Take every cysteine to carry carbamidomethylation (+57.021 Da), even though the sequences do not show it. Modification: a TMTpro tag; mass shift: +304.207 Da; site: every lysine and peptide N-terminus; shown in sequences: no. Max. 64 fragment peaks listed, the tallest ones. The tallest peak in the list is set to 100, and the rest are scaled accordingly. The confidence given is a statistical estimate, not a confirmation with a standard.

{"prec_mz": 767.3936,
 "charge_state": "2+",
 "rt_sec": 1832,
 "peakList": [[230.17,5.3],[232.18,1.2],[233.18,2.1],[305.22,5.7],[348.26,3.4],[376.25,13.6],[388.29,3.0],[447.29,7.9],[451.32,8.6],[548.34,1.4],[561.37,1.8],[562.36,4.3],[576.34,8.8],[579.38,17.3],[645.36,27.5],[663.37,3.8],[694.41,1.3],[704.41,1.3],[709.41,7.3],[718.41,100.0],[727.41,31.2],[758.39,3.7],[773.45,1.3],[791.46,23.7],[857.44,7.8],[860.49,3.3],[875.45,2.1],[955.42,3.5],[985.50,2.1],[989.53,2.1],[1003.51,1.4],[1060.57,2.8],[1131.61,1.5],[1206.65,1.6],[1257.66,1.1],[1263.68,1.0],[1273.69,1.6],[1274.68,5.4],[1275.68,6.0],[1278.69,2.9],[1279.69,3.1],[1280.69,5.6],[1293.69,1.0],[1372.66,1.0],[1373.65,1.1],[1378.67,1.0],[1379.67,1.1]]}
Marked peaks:
305.22 tag ion
348.26 a(1)
376.25 b(1)
447.29 b(2)
451.32 y(1)
548.34 a(3)
561.37 y(2)-H2O
562.36 y(2)-NH3
576.34 b(3)
579.38 y(2)
645.36 b(4)-H3PO4
694.41 y(3)
718.41 prec-H3PO4++
758.39 prec-H2O++
773.45 y(4)-H2O
791.46 y(4)
857.44 b(6)-H3PO4
860.49 y(5)-H3PO4
955.42 b(6)
985.50 b(7)-H3PO4
989.53 y(6)-H3PO4
1060.57 y(7)-H3PO4
Call: AAES[+79.9663]PDQK
Estimated confidence: 99%
Mods: phosphorylation on S4 | Error: -0.4 ppm | Share of listed intensity explained: 73% | Bonds covered: 7 of 7 | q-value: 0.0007 | Source protein: Monocarboxylate transporter 1 (SLC16A1, P53985) | Location: 480-487 | Species: Homo sapiens | Neutral mass: 1532.773 Da

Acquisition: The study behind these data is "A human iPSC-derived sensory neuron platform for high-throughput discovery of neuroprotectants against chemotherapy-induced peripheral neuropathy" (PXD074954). The specimen is from Homo sapiens. Experimental condition: run type: fraction series; extract: Fe-NTA phosphopeptide enrichment; fraction: 11. Peptides were produced with trypsin as the protease. The fragmentation method was HCD, and the measurements were made on Orbitrap Ascend.